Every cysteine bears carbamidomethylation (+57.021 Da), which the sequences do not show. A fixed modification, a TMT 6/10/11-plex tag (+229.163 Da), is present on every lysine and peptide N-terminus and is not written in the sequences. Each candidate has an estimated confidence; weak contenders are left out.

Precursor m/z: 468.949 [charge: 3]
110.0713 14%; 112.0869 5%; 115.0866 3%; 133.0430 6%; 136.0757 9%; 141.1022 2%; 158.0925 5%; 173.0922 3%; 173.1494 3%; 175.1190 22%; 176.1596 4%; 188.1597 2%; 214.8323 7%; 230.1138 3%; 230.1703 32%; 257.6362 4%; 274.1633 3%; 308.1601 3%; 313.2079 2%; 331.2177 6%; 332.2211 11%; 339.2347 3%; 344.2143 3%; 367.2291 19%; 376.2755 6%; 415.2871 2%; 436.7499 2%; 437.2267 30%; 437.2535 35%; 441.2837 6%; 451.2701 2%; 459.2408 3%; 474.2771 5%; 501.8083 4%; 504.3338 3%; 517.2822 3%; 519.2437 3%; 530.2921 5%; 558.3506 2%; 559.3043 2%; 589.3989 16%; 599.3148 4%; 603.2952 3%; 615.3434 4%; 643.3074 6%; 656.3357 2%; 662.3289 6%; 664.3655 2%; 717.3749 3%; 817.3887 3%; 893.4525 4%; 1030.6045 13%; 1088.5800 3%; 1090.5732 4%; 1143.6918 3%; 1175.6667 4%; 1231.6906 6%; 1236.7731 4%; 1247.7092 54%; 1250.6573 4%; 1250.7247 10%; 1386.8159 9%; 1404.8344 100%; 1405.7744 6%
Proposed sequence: NTNNKISR
Certainty: 90%
Mods: only the fixed ones | Elemental formula: C53[13C]8H107N17[15N]2O18 | Theoretical neutral mass: 1403.8251 Da | Intensity explained: 33% | Source protein: Plasma protease C1 inhibitor (SERPING1, P05155) | Position in protein: 269-276 | Protein's organism: Homo sapiens | Order not fixed by the main ion series: T2-N3, N4-K5
Ions assigned: 175.1190 [y1+] | 344.2143 [b1+] | 559.3043 [b3+] | 1030.6045 [b5+] | 1143.6918 [b6+] | 158.0925 [y1-NH3+] | 1404.8344 [precursor+] | 112.0869 [R-NH3 immonium] | 230.1703 [whole tag]

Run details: The specimen is from Homo sapiens. Sample conditions: material: esophageal biopsy; multiplexed: Barrett's esophagus, paired adjacent normal and non-Barrett's control biopsies. The enzyme used for digestion was trypsin. Mass spectrometer: Q Exactive HF-X. Multiply charged fragments may be listed at their singly charged m/z, since the data were charge-deconvoluted.